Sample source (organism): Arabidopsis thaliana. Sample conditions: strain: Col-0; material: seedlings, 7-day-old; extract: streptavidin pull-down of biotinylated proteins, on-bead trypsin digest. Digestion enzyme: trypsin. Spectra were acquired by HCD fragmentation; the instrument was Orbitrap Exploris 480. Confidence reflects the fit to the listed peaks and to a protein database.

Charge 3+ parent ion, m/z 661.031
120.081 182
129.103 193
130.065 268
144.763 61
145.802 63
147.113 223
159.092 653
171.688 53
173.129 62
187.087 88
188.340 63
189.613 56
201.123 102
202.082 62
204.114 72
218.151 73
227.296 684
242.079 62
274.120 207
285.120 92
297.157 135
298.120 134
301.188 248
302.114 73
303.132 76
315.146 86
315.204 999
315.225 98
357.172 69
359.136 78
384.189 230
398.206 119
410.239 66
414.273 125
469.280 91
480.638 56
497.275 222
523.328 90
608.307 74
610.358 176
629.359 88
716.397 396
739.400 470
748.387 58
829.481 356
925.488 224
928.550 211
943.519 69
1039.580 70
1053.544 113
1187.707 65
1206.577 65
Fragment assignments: y1 at 147.113; y2 at 218.151; y3 at 315.204; y4 at 414.273; y6 at 629.359; y7 at 716.397; y8 at 829.481; y9 at 928.550; b4 at 384.189; b5 at 497.275; b6 at 610.358; b7 at 739.400; b8 at 925.488; b9 at 1053.544; y1-H2O at 129.103; y2-NH3 at 201.123; y10-NH3 at 1039.580; a5 at 469.280; int SN at 202.082; int SNT-H2O at 285.120; int PAQ at 297.157; int SNT at 303.132; int WQ at 315.146; int PAQI at 410.239; int PAQIL at 523.328; immonium W at 159.092
Top hit: SPAQILQ(deam)WQVLSNTVPAK
Est. probability: 98%
Elemental formula: C90H145N23O27; Theoretical neutral mass: 1980.0680 Da; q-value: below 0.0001; Organism: Bos taurus; Order not shown by the fragments: S1-Q4, N13-T14